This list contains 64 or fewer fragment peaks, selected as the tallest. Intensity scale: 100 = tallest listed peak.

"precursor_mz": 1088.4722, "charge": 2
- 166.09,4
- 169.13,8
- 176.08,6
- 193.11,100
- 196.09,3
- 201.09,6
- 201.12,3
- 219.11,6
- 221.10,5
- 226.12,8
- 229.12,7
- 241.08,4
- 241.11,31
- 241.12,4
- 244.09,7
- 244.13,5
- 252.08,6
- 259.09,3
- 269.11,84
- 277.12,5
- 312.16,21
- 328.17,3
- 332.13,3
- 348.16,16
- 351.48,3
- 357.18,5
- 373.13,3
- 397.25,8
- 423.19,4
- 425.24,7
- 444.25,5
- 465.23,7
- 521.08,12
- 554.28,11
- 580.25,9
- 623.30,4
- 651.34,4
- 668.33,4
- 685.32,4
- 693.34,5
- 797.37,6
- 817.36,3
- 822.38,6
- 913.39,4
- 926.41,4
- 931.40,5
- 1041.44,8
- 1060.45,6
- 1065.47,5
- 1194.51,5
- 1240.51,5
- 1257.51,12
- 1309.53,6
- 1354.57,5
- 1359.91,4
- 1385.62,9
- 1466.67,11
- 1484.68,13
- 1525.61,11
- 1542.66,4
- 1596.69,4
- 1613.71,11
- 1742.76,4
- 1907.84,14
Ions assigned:
  166.09 y1 +F
  651.34 y5
  1240.51 y10
  1354.57 y11 +N
  1596.69 y13 +LE
  1907.84 y16 +PVD
  269.11 b2 +HM
  465.23 b4 +PV
  580.25 b5 +D
  693.34 b6 +L
  822.38 b7 +E
  1065.47 b9 +NE
  1194.51 b10 +E
  1309.53 b11 +D
  1525.61 b13 +TD
  277.12 y2-18
  241.11 a2
  312.16 internal PVD
  328.17 internal MPV
  357.18 internal LEN
  373.13 internal ENE
  425.24 internal PVDL
  444.25 internal TDKV
  554.28 internal PVDLE
  668.33 internal PVDLEN
Match: HMPVDLENEEDTDKVEEF
Posterior probability: 99%
Modified residues: none
Calculated monoisotopic mass: 2174.9314 Da
Matched intensity: 44%
Organism: Caenorhabditis elegans
Measured neutral mass: 2174.930 Da
Order taken from the database: H1-M2, P3-V4, T12-D13, K14-E17

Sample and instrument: The sample material stems from Caenorhabditis elegans. Recorded for this sample: strain: syp-4::ha(ie29); gfp::cosa-1(meIs8); genotype: HA-tagged SYP-4, GFP-tagged COSA-1; material: meiotic nuclei from germline; time: young adult (48 hours after L1); medium: peptone-enriched nematode growth medium with E. coli OP50; treatment: bait: anti-HA antibody (SYP-4::HA); extract: anti-HA immunoprecipitation, in-gel digestion. The peptides come from proteins digested with chymotrypsin.